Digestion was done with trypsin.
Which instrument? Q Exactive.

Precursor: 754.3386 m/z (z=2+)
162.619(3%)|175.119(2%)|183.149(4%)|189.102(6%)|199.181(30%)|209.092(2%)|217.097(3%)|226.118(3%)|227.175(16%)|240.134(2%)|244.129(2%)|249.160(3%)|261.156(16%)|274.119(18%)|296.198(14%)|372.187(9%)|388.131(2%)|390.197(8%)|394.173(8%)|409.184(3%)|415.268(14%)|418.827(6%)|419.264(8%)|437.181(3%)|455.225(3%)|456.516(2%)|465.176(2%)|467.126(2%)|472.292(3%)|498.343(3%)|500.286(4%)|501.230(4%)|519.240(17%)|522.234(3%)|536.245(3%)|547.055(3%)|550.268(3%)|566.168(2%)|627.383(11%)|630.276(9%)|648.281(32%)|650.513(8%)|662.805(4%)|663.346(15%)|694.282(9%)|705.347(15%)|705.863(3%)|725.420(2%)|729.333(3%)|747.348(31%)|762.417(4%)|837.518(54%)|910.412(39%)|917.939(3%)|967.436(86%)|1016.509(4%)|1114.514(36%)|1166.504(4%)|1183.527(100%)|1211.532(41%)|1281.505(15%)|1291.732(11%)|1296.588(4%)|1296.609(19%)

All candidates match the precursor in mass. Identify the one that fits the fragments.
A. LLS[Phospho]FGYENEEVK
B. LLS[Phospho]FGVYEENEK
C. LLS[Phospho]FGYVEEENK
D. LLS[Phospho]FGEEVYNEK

Answer: C (LLS[Phospho]FGYVEEENK). Matched b and y ions stand at 7 for A, 9 for B, 11 for C and 7 for D.

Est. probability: 0.99
Peaks accounted for: 199.18 -> a2, 227.18 -> b2, 244.13 -> y2-NH3, 261.16 -> y2, 296.20 -> b3-H3PO4, 372.19 -> y3-H2O, 390.20 -> y3, 394.17 -> b3, 500.29 -> b5-H3PO4, 501.23 -> y4-H2O, 519.24 -> y4, 630.28 -> y5-H2O, 648.28 -> y5, 663.35 -> b6-H3PO4, 705.35 -> precursor-H3PO4++, 729.33 -> y6-H2O, 747.35 -> y6, 762.42 -> b7-H3PO4, 910.41 -> y7, 967.44 -> y8, 1114.51 -> y9, 1183.53 -> y10-H3PO4, 1281.51 -> y10, 1296.61 -> y11-H3PO4